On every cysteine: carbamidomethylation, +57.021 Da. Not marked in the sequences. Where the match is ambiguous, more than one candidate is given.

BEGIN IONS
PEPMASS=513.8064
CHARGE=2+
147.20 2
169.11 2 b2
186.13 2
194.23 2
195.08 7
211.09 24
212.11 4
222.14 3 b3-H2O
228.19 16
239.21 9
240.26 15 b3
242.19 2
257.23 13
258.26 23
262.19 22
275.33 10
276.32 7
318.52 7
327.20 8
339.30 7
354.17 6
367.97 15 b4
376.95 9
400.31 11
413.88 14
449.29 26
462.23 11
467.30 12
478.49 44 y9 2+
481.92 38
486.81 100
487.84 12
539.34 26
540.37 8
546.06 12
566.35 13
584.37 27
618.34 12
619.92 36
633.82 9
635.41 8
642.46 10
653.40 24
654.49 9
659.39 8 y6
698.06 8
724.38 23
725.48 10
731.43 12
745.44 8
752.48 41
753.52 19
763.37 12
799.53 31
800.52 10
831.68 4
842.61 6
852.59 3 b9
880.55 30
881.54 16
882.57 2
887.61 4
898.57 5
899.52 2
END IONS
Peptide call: APAKATNVVR
ID confidence: moderate

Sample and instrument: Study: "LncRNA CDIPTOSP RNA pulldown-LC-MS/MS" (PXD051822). Sampled organism(s): Homo sapiens. Conditions of this sample: strain: SKOV3; material: cell lysate; health: ovarian cancer; treatment: CDIPTOSP RNA bait; extract: RNA pulldown, in-gel digest. The digestion used trypsin. What were the spectra measured on? LTQ Orbitrap Velos. Low-resolution MS/MS; allow 0.5 m/z on fragment masses.